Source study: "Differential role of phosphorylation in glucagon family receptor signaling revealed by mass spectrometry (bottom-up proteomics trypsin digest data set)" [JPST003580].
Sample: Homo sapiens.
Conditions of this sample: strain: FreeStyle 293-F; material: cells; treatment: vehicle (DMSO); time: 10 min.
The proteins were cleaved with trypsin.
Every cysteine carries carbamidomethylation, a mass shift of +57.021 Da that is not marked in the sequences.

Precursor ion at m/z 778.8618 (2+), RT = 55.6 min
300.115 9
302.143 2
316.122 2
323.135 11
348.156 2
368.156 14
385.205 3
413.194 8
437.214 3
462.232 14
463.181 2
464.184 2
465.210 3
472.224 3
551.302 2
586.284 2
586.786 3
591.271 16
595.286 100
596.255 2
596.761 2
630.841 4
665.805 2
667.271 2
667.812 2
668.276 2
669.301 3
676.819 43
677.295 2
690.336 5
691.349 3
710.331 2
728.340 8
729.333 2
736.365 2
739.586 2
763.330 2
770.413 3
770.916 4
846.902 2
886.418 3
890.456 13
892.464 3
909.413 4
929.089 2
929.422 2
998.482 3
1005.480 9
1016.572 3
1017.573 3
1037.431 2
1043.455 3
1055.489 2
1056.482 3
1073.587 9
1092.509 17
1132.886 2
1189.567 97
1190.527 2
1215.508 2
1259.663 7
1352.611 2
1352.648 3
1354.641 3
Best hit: GFYPSDISVEWEK
Confidence: confident
Modified residues: none; Chemical formula: C73H101N15O23; Theoretical neutral mass: 1555.7195 Da; Mass error: -6.7 ppm; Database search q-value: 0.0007; Termini: one end was not made by the enzyme
Peak identities:
300.115 → internal PSD
368.156 → b3
437.214 → y7-NH3(2+)
462.232 → y3
463.181 → internal YPSD
465.210 → b4
586.284 → y10-H2O(2+)
591.271 → y4
595.286 → y10(2+)
667.271 → b6
667.812 → y11-H2O(2+)
676.819 → y11(2+)
690.336 → y5
890.456 → y7
1005.480 → y8
1092.509 → y9
1189.567 → y10
1352.648 → y11